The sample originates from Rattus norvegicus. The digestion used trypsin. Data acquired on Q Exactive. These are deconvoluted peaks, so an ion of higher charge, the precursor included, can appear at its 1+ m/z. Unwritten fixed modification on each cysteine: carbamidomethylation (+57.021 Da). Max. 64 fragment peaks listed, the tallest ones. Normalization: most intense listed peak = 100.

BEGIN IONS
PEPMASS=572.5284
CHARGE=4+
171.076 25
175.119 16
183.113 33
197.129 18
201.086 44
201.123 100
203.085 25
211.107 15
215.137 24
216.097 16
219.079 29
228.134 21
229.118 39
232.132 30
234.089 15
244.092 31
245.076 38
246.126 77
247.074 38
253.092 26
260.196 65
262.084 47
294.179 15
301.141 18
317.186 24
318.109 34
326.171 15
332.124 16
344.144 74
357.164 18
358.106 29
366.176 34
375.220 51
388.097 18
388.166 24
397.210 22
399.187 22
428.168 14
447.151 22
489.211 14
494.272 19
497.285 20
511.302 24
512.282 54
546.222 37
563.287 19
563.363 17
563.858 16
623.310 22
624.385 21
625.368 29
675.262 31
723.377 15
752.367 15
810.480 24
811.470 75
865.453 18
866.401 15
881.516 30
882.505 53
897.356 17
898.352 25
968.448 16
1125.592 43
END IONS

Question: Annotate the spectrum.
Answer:
- 260.20: y2
- 375.22: y3
- 512.28: y4
- 625.37: y5
- 811.47: y7
- 882.51: y8
- 1125.59: y10
- 229.12: b2
- 344.14: b3
- 546.22: b5
- 675.26: b6
- 494.27: y4-H2O
- 211.11: b2-H2O
- 201.12: a2
- 318.11: internal-DMA
- 332.12: internal-MAE
- 366.18: internal-LHN(+0.98)
- 388.17: internal-CLN
- 447.15: internal-EDMA
- 489.21: internal-TCLN

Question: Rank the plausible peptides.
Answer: VEDMAELTCLNEASVLHN(+0.98)LK [98%]

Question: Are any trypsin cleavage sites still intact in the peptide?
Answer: No missed sites.